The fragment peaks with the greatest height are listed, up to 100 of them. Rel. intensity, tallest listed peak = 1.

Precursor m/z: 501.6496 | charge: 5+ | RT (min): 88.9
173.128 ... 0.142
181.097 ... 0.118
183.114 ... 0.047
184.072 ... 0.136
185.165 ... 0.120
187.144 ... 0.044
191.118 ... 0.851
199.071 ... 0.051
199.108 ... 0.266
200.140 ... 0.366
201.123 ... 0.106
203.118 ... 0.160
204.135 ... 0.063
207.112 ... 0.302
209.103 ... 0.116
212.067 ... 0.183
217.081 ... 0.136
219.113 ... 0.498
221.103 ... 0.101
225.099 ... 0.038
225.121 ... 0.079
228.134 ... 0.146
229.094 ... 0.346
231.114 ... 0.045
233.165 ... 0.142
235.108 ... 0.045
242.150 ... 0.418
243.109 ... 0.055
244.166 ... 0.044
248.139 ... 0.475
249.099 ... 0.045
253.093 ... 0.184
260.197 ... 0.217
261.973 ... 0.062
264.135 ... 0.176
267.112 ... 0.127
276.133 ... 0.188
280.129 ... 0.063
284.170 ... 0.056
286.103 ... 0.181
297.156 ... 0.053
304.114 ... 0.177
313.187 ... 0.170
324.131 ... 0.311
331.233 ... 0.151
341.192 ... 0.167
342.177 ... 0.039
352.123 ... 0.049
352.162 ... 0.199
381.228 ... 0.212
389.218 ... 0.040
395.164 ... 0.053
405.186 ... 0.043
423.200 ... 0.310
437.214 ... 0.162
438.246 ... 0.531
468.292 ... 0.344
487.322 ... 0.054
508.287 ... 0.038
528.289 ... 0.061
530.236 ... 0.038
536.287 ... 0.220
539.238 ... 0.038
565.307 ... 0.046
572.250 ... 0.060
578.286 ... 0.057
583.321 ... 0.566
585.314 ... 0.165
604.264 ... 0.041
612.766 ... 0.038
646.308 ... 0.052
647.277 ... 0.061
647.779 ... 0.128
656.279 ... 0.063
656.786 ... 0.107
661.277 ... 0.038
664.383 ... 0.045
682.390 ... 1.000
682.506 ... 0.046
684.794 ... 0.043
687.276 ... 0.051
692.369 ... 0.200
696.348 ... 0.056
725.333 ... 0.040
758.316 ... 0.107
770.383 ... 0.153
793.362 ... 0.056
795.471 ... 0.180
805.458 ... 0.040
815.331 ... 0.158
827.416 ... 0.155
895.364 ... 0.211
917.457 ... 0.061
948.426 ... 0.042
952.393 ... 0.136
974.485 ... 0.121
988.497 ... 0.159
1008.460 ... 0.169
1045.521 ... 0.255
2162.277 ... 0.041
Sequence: AYEH[+57.0215]EQHISESINNIVDHAIK
Reliability: possible
Close rivals: AYEHE[+57.0215]QHISESINNIVDHAIK (unlikely); AYE[+57.0215]HEQHISESINNIVDHAIK (unlikely); [+57.0215]-AYEHEQHISESINNIVDHAIK (unlikely)
Localization is not certain.
Neutral mass: 2503.212 Da
Annotated peaks (top candidate): 682.390: y6 | 583.321: y5 | 468.292: y4 | 324.131: DHA internal | 423.200: VDHA internal | 207.112: a2 | 260.197: y2 | 352.162: VDH internal | 286.103: SES-H2O internal | 795.471: y7 | 304.114: SES internal | 437.214: DHAI internal | 815.331: b6 | 331.233: y3 | 228.134: y6+++ | 952.393: b7 | 395.164: EQH internal | 687.276: b5 | 565.307: y5-H2O | 235.108: b2 | 664.383: y6-H2O | 684.794: b11++ | 725.333: b18+++ | 342.177: INN internal

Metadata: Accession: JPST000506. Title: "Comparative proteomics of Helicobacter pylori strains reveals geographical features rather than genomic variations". The sample: organism: Helicobacter pylori. Proteins were subjected to digestion with trypsin.